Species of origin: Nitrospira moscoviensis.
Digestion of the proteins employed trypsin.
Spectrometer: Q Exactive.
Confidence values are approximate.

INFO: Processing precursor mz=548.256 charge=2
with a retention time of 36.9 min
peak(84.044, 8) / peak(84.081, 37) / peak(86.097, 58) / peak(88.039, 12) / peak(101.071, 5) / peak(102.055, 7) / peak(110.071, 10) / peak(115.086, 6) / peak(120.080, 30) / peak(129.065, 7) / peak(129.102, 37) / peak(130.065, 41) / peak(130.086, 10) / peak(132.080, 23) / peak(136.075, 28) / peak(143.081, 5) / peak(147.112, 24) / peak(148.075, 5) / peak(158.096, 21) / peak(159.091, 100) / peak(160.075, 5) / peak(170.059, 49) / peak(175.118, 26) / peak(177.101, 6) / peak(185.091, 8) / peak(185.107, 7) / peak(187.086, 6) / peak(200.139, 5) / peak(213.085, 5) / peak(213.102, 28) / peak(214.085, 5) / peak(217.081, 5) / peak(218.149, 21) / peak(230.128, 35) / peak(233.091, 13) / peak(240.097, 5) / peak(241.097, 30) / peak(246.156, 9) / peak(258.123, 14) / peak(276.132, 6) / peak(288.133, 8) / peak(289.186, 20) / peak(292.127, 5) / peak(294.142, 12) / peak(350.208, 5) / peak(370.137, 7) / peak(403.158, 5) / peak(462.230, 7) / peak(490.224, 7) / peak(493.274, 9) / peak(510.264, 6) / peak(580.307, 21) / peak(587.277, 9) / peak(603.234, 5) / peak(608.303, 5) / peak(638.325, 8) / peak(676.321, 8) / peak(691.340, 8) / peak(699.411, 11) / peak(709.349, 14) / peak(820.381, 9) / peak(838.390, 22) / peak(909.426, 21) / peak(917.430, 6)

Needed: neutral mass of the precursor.
The m/z less the proton mass (1.00728), all multiplied by 2, is 1094.497 Da.

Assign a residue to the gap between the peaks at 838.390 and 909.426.
The gap amounts to 71.036; the matching residue is alanine (A) at residue mass 71.037.

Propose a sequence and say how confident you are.
WAEESGFAAK
Chance of being right: 0.99
Alternatives: none found

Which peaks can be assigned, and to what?
84.044 is immonium E-H2O, 84.081 is immonium K-NH3, 102.055 is immonium E, 120.080 is immonium F, 129.102 is y1-H2O+, 130.086 is y1-NH3+, 147.112 is y1+, 159.091 is immonium W, 200.139 is y2-H2O+, 218.149 is y2+, 230.128 is a2+, 258.123 is b2+, 276.132 is internal GFA, 289.186 is y3+, 292.127 is internal SGF, 493.274 is y5+, 580.307 is y6+, 603.234 is b5+, 691.340 is y7-H2O+, 709.349 is y7+, 820.381 is y8-H2O+, 838.390 is y8+, 909.426 is y9+